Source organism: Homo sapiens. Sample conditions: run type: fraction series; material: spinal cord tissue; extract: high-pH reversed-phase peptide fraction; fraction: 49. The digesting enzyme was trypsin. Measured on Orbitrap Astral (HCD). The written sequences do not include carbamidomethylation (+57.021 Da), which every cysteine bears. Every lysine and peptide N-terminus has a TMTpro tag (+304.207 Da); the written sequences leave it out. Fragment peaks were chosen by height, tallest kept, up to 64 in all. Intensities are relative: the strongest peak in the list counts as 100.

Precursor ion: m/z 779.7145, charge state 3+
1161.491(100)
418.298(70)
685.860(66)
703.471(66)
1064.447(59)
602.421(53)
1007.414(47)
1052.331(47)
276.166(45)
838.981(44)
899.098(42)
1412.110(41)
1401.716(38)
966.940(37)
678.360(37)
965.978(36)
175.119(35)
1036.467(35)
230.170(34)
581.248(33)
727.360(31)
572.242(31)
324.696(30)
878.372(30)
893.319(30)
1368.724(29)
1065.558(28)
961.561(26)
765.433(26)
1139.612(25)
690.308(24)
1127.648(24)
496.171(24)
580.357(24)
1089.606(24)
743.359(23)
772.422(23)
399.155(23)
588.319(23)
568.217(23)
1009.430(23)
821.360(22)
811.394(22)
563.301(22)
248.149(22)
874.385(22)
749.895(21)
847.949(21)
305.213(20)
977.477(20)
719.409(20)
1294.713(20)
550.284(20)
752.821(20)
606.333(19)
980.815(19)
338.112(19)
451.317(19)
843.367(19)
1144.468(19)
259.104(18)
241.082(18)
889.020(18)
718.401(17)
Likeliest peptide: LLATEEQSPGEGDGNCVTR
How sure: 0.99
Also possible: none close
Monoisotopic mass: 2336.1239 Da
Precursor mass error: -1.0 ppm
Share of listed intensity explained: 35%
Bond coverage: 12 of 18
Protein: Ceruloplasmin (CP, P00450)
Organism: Homo sapiens
Specificity: one end was not made by the enzyme
Annotated peaks:
y1 175.119
y2 276.166
y7 821.360
y8 878.372
y9 1007.414
y10 1064.447
y11 1161.491
y11²⁺ 581.248
b1 418.298
b3 602.421
b4 703.471
b6 961.561
b7 1089.606
y11-NH3 1144.468
y11-H2O²⁺ 572.242
intact tag 305.213